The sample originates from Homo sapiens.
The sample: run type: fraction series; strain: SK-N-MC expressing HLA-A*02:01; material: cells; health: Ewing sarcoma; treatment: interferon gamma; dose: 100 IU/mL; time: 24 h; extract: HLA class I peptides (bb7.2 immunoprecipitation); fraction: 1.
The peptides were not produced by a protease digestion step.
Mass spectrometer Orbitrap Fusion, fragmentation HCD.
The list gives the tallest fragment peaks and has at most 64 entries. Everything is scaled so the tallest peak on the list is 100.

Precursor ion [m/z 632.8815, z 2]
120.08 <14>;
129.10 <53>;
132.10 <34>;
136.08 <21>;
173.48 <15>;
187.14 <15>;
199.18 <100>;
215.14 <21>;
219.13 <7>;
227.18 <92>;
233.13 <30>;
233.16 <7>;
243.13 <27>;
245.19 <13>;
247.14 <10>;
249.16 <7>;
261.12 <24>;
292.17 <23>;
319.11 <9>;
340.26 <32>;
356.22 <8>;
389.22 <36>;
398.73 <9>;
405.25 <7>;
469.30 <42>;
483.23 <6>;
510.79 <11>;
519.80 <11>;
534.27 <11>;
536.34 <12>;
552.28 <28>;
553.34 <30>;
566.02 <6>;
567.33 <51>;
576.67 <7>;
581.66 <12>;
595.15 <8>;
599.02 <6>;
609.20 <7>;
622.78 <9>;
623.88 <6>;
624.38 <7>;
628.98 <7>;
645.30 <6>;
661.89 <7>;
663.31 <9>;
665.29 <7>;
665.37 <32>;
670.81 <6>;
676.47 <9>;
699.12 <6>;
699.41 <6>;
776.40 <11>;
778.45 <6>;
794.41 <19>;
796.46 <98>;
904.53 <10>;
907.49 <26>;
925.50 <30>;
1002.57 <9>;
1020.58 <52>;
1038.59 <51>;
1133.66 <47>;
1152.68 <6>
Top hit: ILLEPYKYLL
Assignment confidence: 0.99
Modified residues: none; Theoretical neutral mass: 1263.7479 Da; Error: +0.5 ppm; Bonds covered: 7 of 9; Protein match: Geranylgeranyl pyrophosphate synthase (GGPS1, O95749); Protein's organism: Homo sapiens; Neutral mass: 1263.748 Da
Interpreted peaks: 132.10: y(1), 136.08: immonium Y, 199.18: a(2), 215.14: int(LE-CO), 227.18: b(2), 233.13: int(PY-CO), 243.13: int(LE), 245.19: y(2), 261.12: int(PY), 292.17: int(YK), 340.26: b(3), 356.22: int(LLE), 389.22: int(PYK), 398.73: y(6)(2+), 405.25: int(KYL), 469.30: b(4), 510.79: b(8)(2+), 519.80: y(8)(2+), 536.34: y(4), 552.28: int(PYKY), 567.33: b(9)(2+), 623.88: p-H2O(2+), 624.38: p-H2O(2+) iso1, 665.37: int(PYKYL), 699.41: y(5), 796.46: y(6), 907.49: y(7)-H2O, 925.50: y(7), 1002.57: b(8)-H2O, 1020.58: b(8), 1038.59: y(8), 1133.66: b(9)